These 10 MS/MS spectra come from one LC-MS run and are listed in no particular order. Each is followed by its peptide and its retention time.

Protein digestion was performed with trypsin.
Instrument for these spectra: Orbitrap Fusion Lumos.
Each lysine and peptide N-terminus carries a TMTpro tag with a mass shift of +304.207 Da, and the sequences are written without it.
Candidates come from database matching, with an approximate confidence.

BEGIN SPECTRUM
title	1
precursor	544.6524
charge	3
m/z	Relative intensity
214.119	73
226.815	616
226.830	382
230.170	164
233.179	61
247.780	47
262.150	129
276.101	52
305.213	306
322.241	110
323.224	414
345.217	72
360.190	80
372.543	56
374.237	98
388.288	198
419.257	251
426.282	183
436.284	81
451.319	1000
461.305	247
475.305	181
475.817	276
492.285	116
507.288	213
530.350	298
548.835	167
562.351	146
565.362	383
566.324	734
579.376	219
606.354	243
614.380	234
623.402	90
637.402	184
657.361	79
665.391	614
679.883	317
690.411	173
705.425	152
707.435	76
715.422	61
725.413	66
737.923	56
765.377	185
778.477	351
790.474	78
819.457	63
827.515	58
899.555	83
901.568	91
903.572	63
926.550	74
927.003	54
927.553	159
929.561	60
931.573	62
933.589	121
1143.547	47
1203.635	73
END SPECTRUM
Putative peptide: NFVLM[Oxidation]QQK
Est. probability: 99%
Matched peaks: y(1)+ at 451.32 | y(2)+ at 579.38 | y(3)+ at 707.44 | b(1)+ at 419.26 | b(2)+ at 566.32 | b(3)+ at 665.39 | b(4)+ at 778.48 | y(2)-NH3+ at 562.35 | y(3)-NH3+ at 690.41 | y(4)-CH4SO+ at 790.47 | a(3)+ at 637.40 | intact tag at 305.21
Retention time: 60.1 min

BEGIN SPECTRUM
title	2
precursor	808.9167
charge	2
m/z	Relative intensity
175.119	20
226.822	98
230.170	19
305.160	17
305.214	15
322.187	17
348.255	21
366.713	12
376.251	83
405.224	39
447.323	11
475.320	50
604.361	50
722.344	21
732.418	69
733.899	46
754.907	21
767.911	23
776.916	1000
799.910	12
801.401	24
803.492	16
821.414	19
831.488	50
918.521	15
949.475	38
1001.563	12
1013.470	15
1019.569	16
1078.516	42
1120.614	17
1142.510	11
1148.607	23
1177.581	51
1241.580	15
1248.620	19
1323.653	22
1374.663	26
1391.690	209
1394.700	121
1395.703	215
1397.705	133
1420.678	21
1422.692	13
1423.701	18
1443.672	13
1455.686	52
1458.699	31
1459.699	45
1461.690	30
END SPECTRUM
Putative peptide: AVEQVSTEM[Oxidation]FR
Est. probability: 99%
Matched peaks: y(1)+ at 175.12 | y(2)+ at 322.19 | y(8)+ at 1013.47 | y(9)+ at 1142.51 | y(10)+ at 1241.58 | b(1)+ at 376.25 | b(2)+ at 475.32 | b(3)+ at 604.36 | b(4)+ at 732.42 | b(5)+ at 831.49 | b(6)+ at 918.52 | b(7)+ at 1019.57 | b(8)+ at 1148.61 | y(2)-NH3+ at 305.16 | y(3)-CH4SO+ at 405.22 | y(6)-CH4SO+ at 722.34 | y(7)-CH4SO+ at 821.41 | y(8)-CH4SO+ at 949.48 | y(9)-CH4SO+ at 1078.52 | y(10)-CH4SO+ at 1177.58 | b(7)-H2O+ at 1001.56 | a(1)+ at 348.26 | a(2)+ at 447.32 | a(5)+ at 803.49 | a(8)+ at 1120.61 | precursor-CH4SO++ at 776.92 | precursor-H2O++ at 799.91 | intact tag at 305.21
Retention time: 52.5 min

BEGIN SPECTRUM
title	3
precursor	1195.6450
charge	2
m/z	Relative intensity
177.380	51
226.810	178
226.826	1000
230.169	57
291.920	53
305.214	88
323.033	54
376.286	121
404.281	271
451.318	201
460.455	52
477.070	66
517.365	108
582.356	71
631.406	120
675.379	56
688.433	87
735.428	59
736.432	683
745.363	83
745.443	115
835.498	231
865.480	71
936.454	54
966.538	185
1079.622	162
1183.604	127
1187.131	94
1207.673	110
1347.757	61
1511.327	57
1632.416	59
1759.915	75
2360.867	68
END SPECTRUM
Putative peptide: VINGFMIQGGGFEPGMK
Est. probability: 99%
Matched peaks: y(1)+ at 451.32 | y(2)+ at 582.36 | y(4)+ at 736.43 | y(5)+ at 865.48 | y(9)+ at 1183.60 | b(1)+ at 404.28 | b(2)+ at 517.37 | b(3)+ at 631.41 | b(4)+ at 688.43 | b(5)+ at 835.50 | b(6)+ at 966.54 | b(7)+ at 1079.62 | b(8)+ at 1207.67 | a(1)+ at 376.29 | precursor-NH3++ at 1187.13 | intact tag at 305.21
Retention time: 85.6 min

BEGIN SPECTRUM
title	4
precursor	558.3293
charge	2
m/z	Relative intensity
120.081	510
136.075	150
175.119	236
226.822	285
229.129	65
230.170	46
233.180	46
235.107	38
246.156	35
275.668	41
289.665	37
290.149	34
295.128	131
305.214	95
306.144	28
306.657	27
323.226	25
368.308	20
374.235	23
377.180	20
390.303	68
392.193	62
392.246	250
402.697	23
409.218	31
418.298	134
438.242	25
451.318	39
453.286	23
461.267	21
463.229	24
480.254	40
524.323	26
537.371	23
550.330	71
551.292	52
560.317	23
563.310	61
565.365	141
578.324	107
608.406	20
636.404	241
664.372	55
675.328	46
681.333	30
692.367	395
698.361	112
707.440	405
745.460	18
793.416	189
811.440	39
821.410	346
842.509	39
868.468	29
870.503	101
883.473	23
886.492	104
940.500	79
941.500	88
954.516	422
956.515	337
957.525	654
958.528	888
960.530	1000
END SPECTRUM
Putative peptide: LFAAYAR
Est. probability: 99%
Matched peaks: y(1)+ at 175.12 | y(2)+ at 246.16 | y(3)+ at 409.22 | y(4)+ at 480.25 | y(5)+ at 551.29 | y(6)+ at 698.36 | b(1)+ at 418.30 | b(2)+ at 565.37 | b(3)+ at 636.40 | b(4)+ at 707.44 | b(5)+ at 870.50 | y(2)-NH3+ at 229.13 | y(3)-NH3+ at 392.19 | y(4)-NH3+ at 463.23 | y(6)-NH3+ at 681.33 | a(1)+ at 390.30 | a(2)+ at 537.37 | a(3)+ at 608.41 | a(5)+ at 842.51 | internal FAA at 290.15 | internal AAY at 306.14 | internal AAYA at 377.18 | imm F at 120.08 | imm Y at 136.08 | intact tag at 305.21
Retention time: 67.8 min

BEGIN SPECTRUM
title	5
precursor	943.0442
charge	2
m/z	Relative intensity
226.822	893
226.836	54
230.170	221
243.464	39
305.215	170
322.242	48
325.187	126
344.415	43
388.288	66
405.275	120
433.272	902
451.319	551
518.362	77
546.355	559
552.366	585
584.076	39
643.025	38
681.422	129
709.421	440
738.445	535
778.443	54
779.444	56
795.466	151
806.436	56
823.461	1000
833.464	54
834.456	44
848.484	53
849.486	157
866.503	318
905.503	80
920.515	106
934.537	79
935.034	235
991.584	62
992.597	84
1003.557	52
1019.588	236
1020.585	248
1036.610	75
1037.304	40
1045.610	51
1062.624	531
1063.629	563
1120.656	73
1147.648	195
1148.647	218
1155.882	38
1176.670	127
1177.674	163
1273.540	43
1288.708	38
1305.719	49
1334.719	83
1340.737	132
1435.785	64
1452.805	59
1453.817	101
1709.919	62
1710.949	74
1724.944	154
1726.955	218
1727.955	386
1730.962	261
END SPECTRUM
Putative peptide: QLYNPVQWTK
Est. probability: 99%
Matched peaks: y(1)+ at 451.32 | y(2)+ at 552.37 | y(3)+ at 738.45 | y(4)+ at 866.50 | y(6)+ at 1062.62 | y(7)+ at 1176.67 | y(9)+ at 1452.81 | b(1)+ at 433.27 | b(2)+ at 546.36 | b(3)+ at 709.42 | b(4)+ at 823.46 | b(5)+ at 920.52 | b(6)+ at 1019.59 | b(7)+ at 1147.65 | y(9)-NH3+ at 1435.79 | b(4)-NH3+ at 806.44 | a(1)+ at 405.28 | a(2)+ at 518.36 | a(3)+ at 681.42 | a(4)+ at 795.47 | a(6)+ at 991.58 | precursor-NH3++ at 934.54 | internal PVQ at 325.19 | intact tag at 305.22 | b(6)+ M+1 at 1020.59 | y(6)+ M+1 at 1063.63 | b(7)+ M+1 at 1148.65 | y(7)+ M+1 at 1177.67 | y(9)+ M+1 at 1453.82
Retention time: 75.3 min

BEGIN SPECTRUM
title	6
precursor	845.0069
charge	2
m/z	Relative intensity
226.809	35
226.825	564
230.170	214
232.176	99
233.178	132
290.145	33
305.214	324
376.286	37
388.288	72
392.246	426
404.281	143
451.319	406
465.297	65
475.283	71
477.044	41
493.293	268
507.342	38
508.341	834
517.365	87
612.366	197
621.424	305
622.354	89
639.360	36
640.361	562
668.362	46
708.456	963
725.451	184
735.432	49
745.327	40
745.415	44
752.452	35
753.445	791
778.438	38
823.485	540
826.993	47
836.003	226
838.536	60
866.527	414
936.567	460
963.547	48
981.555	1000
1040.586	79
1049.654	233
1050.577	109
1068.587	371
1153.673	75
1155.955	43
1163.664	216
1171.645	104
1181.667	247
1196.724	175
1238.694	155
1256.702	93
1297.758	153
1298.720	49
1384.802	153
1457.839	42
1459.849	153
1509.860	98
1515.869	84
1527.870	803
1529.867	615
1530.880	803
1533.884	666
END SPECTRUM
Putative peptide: STFLLDSLGK
Est. probability: 99%
Matched peaks: y(1)+ at 451.32 | y(2)+ at 508.34 | y(3)+ at 621.42 | y(4)+ at 708.46 | y(5)+ at 823.49 | y(6)+ at 936.57 | y(7)+ at 1049.65 | y(8)+ at 1196.72 | y(9)+ at 1297.76 | b(1)+ at 392.25 | b(2)+ at 493.29 | b(3)+ at 640.36 | b(4)+ at 753.45 | b(5)+ at 866.53 | b(6)+ at 981.56 | b(7)+ at 1068.59 | b(8)+ at 1181.67 | b(9)+ at 1238.69 | b(2)-H2O+ at 475.28 | b(3)-H2O+ at 622.35 | b(4)-H2O+ at 735.43 | b(6)-H2O+ at 963.55 | b(7)-H2O+ at 1050.58 | b(8)-H2O+ at 1163.66 | a(2)+ at 465.30 | a(3)+ at 612.37 | a(4)+ at 725.45 | a(5)+ at 838.54 | a(7)+ at 1040.59 | a(8)+ at 1153.67 | precursor-H2O++ at 836.00 | intact tag at 305.21
Retention time: 83.8 min

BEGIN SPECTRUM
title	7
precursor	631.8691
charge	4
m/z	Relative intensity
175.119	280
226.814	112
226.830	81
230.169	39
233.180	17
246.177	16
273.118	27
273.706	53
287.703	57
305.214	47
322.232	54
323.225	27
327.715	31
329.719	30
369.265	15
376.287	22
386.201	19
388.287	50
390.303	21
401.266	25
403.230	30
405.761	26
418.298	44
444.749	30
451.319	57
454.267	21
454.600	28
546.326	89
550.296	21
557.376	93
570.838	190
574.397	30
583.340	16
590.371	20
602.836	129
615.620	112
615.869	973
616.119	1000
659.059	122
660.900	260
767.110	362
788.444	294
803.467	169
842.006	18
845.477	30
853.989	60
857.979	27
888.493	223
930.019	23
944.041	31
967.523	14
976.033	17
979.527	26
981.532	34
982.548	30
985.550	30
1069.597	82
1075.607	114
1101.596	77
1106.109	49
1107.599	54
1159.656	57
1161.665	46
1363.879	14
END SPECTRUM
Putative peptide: LRPM[Oxidation]TGLDKPVAAFLDR
Est. probability: 99%
Matched peaks: y(1)+ at 175.12 | y(3)+ at 403.23 | y(4)+ at 550.30 | y(8)+ at 888.49 | y(8)++ at 444.75 | y(9)++ at 660.90 | y(12)++ at 803.47 | y(13)++ at 853.99 | y(15)++ at 976.03 | b(1)+ at 418.30 | b(2)+ at 574.40 | b(2)++ at 287.70 | b(8)++ at 602.84 | b(9)+++ at 546.33 | b(13)+++ at 659.06 | y(2)-NH3+ at 273.12 | y(3)-NH3+ at 386.20 | y(13)-NH3++ at 845.48 | y(15)-NH3++ at 967.52 | b(2)-NH3+ at 557.38 | b(3)-NH3++ at 327.72 | a(1)+ at 390.30 | precursor-CH4SO++++ at 615.87 | intact tag at 305.21 | precursor-CH4SO++++ M+1 at 616.12
Retention time: 74.0 min

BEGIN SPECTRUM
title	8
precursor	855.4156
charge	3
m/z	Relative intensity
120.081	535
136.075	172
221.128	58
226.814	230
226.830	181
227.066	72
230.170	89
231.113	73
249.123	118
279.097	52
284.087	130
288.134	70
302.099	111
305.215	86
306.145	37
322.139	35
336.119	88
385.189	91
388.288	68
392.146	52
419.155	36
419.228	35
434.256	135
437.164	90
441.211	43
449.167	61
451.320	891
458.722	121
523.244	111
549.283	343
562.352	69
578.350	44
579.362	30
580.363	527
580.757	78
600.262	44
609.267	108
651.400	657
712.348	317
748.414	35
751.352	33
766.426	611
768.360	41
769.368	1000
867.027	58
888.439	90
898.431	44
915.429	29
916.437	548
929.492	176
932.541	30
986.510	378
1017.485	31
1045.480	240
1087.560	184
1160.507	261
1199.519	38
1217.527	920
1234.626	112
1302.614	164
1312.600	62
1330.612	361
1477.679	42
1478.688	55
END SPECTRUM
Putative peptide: EDYGFEDGLFTGYDAEK
Est. probability: 99%
Matched peaks: y(1)+ at 451.32 | y(2)+ at 580.36 | y(3)+ at 651.40 | y(4)+ at 766.43 | y(5)+ at 929.49 | y(6)+ at 986.51 | y(7)+ at 1087.56 | y(8)+ at 1234.63 | y(13)++ at 898.43 | b(1)+ at 434.26 | b(2)+ at 549.28 | b(3)+ at 712.35 | b(4)+ at 769.37 | b(5)+ at 916.44 | b(6)+ at 1045.48 | b(7)+ at 1160.51 | b(8)+ at 1217.53 | b(9)+ at 1330.61 | b(10)+ at 1477.68 | y(2)-H2O+ at 562.35 | y(4)-H2O+ at 748.41 | b(4)-H2O+ at 751.35 | b(8)-H2O+ at 1199.52 | b(9)-H2O+ at 1312.60 | a(5)+ at 888.44 | a(6)+ at 1017.49 | a(9)+ at 1302.61 | internal FT-CO at 221.13 | internal FT-H2O at 231.11 | internal FT at 249.12 | internal DY at 279.10 | internal EDG-H2O at 284.09 | internal FTG-H2O at 288.13 | internal EDG at 302.10 | internal FTG at 306.15 | internal TGY at 322.14 | internal DYG at 336.12 | internal FED at 392.15 | internal GLFT at 419.23 | internal TGYD at 437.16 | internal GFED at 449.17 | imm F at 120.08 | imm Y at 136.08 | intact tag at 305.22 | b(10)+ M+1 at 1478.69
Retention time: 82.3 min

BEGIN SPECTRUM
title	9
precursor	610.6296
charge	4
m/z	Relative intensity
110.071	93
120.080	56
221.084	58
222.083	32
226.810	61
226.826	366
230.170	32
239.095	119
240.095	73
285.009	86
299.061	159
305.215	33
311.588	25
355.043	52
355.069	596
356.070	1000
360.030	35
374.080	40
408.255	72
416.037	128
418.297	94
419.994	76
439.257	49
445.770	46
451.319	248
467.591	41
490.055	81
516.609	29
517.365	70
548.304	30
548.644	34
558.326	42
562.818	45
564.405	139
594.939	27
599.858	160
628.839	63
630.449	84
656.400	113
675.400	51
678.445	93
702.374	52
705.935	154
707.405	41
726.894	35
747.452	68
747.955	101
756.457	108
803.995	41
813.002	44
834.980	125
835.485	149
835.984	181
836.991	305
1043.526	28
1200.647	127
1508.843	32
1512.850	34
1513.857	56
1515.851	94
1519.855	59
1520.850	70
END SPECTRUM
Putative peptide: IRDIIGPELVTLHNLK
Est. probability: 99%
Matched peaks: y(1)+ at 451.32 | y(2)+ at 564.41 | y(3)+ at 678.45 | y(4)++ at 408.26 | b(1)+ at 418.30 | b(8)++ at 599.86 | b(9)++ at 656.40 | b(10)++ at 705.94 | b(11)++ at 756.46 | b(12)++ at 813.00 | b(11)-H2O++ at 747.45 | b(12)-H2O++ at 804.00 | internal PELV at 439.26 | imm H at 110.07 | intact tag at 305.22 | b(11)-H2O++ M+1 at 747.96
Retention time: 84.7 min

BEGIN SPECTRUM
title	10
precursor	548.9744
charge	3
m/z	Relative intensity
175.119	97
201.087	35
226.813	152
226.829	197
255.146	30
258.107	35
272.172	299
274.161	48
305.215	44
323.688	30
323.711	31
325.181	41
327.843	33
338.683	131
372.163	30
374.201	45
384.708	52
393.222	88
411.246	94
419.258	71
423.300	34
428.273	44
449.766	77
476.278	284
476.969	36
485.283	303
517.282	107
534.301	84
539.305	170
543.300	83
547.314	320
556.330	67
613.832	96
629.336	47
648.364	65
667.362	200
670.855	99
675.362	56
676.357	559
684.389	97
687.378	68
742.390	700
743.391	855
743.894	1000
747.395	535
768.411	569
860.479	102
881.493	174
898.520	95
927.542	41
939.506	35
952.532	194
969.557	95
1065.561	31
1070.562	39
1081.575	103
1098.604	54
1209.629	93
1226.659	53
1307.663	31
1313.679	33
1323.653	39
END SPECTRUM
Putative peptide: NGAEAITQQRPR
Est. probability: 99%
Matched peaks: y(1)+ at 175.12 | y(2)+ at 272.17 | y(3)+ at 428.27 | y(4)+ at 556.33 | y(5)+ at 684.39 | y(6)++ at 393.22 | y(7)+ at 898.52 | y(7)++ at 449.77 | y(8)+ at 969.56 | y(8)++ at 485.28 | y(9)+ at 1098.60 | y(11)+ at 1226.66 | y(11)++ at 613.83 | b(1)+ at 419.26 | b(2)+ at 476.28 | b(3)+ at 547.31 | b(4)+ at 676.36 | b(5)+ at 747.40 | b(6)+ at 860.48 | b(10)++ at 687.38 | y(2)-NH3+ at 255.15 | y(3)-NH3+ at 411.25 | y(4)-NH3+ at 539.31 | y(5)-NH3+ at 667.36 | y(6)-NH3+ at 768.41 | y(6)-NH3++ at 384.71 | y(7)-NH3+ at 881.49 | y(8)-NH3+ at 952.53 | y(9)-NH3+ at 1081.58 | y(11)-NH3+ at 1209.63 | a(4)+ at 648.36 | precursor-NH3+++ at 543.30 | internal AE at 201.09 | internal GAE at 258.11 | intact tag at 305.22
Retention time: 34.4 min